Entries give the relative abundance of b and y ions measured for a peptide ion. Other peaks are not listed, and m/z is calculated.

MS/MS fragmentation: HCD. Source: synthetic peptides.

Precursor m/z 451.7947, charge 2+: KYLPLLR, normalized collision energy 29
175.12 170 y1
249.67 30 y4(2+)
288.20 40 y2
292.17 80 b2
306.22 20 y5(2+)
401.29 20 y3
405.25 120 b3
498.34 999 y4
611.42 719 y5
774.49 839 y6

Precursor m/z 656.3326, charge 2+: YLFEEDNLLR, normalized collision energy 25
175.12 90 y1
277.15 859 b2
288.20 70 y2
401.29 30 y3
424.22 100 b3
515.33 80 y4
518.26 350 y8(2+)
553.27 50 b4
574.80 60 y9(2+)
630.36 150 y5
682.31 10 b5
759.40 310 y6
888.44 390 y7
1035.51 999 y8
1148.59 60 y9

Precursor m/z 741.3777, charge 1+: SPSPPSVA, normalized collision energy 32
185.09 120 b2
272.12 30 b3
369.18 70 b4
373.21 120 y4
466.23 10 b5
470.26 999 y5
553.26 20 b6
557.29 40 y6
652.33 60 b7

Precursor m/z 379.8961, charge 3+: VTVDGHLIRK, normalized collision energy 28
147.11 60 y1
201.12 290 b2
303.21 80 y2
333.72 160 y5(2+)
362.23 460 y6(2+)
416.30 200 y3
419.75 659 y7(2+)
469.28 679 y8(2+)
519.81 999 y9(2+)
529.38 380 y4
666.44 100 y5
723.46 300 y6
838.49 649 y7

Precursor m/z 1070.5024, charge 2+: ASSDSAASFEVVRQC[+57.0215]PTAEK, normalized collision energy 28
545.29 999 y5
890.44 999 y16(2+)
989.48 666 y8
1052.45 333 b11

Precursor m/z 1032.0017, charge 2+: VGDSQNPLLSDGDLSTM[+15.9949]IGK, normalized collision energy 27
147.11 30 y1
204.13 230 y2
272.12 40 b3
317.22 110 y3
359.16 60 b4
464.25 90 y4
487.21 180 b5
565.30 130 y5
601.26 470 b6
652.33 210 y6
698.31 40 b7
731.88 110 y14(2+)
765.42 130 y7
788.90 50 y15(2+)
811.39 170 b8
880.44 40 y8
924.48 300 b9
937.47 240 y9
1011.51 30 b10
1052.49 300 y10
1126.54 70 b11
1139.52 999 y11
1252.61 350 y12
1298.59 60 b13
1365.69 70 y13
1411.67 50 b14
1462.75 819 y14
1576.79 180 y15
1746.79 30 b17

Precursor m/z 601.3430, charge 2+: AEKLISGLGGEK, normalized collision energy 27
147.11 50 y1
201.09 110 b2
276.16 20 y2
329.18 160 b3
333.18 40 y3
390.20 100 y4
442.27 490 b4
501.30 799 y10(2+)
503.28 40 y5
555.35 240 b5
560.30 200 y6
565.82 80 y11(2+)
642.38 50 b6
647.34 729 y7
760.42 999 y8
812.49 20 b8
873.50 819 y9
1001.60 190 y10
1055.57 30 b11

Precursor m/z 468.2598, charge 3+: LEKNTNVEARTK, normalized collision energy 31
147.11 160 y1
238.15 40 y4(2+)
243.13 200 b2
248.16 40 y2
293.66 60 b5(2+)
302.67 60 y5(2+)
350.68 110 b6(2+)
352.21 120 y6(2+)
371.23 20 b3
400.22 50 b7(2+)
404.26 60 y3
409.23 40 y7(2+)
459.75 70 y8(2+)
475.30 529 y4
485.27 70 b4
516.78 190 y9(2+)
580.82 819 y10(2+)
586.32 220 b5
604.34 999 y5
628.83 30 b11(2+)
645.34 719 y11(2+)
700.36 210 b6
703.41 300 y6
799.43 50 b7
817.45 120 y7
918.50 90 y8
1032.54 100 y9

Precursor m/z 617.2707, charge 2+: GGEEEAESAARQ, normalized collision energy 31
115.05 190 b2
147.08 70 y1
244.09 360 b3
303.18 190 y2
373.14 140 b4
374.21 230 y3
445.25 260 y4
502.18 110 b5
532.28 739 y5
573.22 80 b6
661.33 809 y6
732.36 999 y7
861.41 679 y8
990.45 270 y9

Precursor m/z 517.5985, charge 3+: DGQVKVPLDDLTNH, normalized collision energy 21
156.08 166 y1
173.06 125 b2
186.09 14 y3(2+)
242.63 28 y4(2+)
270.12 83 y2
300.14 83 y5(2+)
301.11 347 b3
314.18 42 b6(2+)
357.66 125 y6(2+)
362.70 777 b7(2+)
371.17 458 y3
400.18 139 b4
419.25 125 b8(2+)
462.72 611 y8(2+)
476.76 69 b9(2+)
484.25 250 y4
512.26 375 y9(2+)
528.28 55 b5
534.27 111 b10(2+)
576.31 527 y10(2+)
590.81 42 b11(2+)
599.28 389 y5
625.84 999 y11(2+)
627.35 541 b6
641.34 28 b12(2+)
689.87 83 y12(2+)
714.31 833 y6
724.40 55 b7
827.39 83 y7
837.48 69 b8
924.44 139 y8
952.51 42 b9
1023.51 42 y9
1067.54 97 b10

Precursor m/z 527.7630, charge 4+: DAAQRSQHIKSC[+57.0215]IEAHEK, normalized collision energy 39
147.11 999 y1
187.07 999 b2
276.16 440 y2
408.21 100 b11(3+)
413.21 619 y3
447.71 380 b8(2+)
484.25 589 y4
542.27 110 b5
551.27 230 y9(2+)
568.30 170 b10(2+)
611.82 120 b11(2+)
613.29 599 y5
617.65 140 y15(3+)
641.33 430 y16(3+)
676.34 110 y11(2+)
726.38 260 y6
748.38 180 b13(2+)
757.36 380 b7
886.41 100 y7
894.42 170 b8
973.44 420 y8
1007.50 140 b9